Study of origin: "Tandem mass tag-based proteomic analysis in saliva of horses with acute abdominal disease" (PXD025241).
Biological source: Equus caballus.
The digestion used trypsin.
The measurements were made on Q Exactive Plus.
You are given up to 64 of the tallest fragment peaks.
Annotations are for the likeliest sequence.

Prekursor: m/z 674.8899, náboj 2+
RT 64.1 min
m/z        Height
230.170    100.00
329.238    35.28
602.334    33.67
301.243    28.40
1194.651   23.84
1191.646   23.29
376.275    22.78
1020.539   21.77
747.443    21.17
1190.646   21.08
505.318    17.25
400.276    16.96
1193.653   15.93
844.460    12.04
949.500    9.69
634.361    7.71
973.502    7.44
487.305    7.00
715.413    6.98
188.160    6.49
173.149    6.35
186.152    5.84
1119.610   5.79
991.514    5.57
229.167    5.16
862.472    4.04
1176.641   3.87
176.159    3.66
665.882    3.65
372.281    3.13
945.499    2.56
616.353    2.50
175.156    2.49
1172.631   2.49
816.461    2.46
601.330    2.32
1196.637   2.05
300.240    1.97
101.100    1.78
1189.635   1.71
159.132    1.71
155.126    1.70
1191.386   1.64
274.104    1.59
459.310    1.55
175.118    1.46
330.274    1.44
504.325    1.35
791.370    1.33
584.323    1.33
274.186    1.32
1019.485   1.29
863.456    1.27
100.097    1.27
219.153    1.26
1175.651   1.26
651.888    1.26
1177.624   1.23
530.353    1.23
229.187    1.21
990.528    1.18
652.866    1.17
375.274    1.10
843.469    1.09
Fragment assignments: y1 +K[TMT6plex] = 376.275, y2 +E = 505.318, y3 +E = 634.361, y4 +L = 747.443, y5 +D = 862.472, y6 +S = 949.500, y7 +A = 1020.539, b1 +[TMT6plex]-V = 329.238, b2 +A = 400.276, b3 +S = 487.305, b4 +D = 602.334, b5 +L = 715.413, b6 +E = 844.460, b7 +E = 973.502, y3-H2O = 616.353, b4-H2O = 584.323, a1 = 301.243, a2 = 372.281, a3 = 459.310, a6 = 816.461, p-H2O 2+ = 665.882, internal ASD = 274.104, intact tag = 230.170
Best candidate: [TMT6plex]-VASDLEEK[TMT6plex]
Confidence: 0.99
Mods: a TMT 6/10/11-plex tag on the N-terminus and a TMT 6/10/11-plex tag on K8; Molecular formula: C53[13C]8H103N11[15N]2O20; Theoretical neutral mass: 1347.7651 Da; Precursor mass error: +0.1 ppm; Matched intensity: 68%; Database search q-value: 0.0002; Source protein: Lipocalin/cytosolic fatty-acid binding domain-containing protein (A0A3Q2I444); Position in protein: 49-56; Observed mass: 1347.765 Da; Peptide ends: one end was not made by the enzyme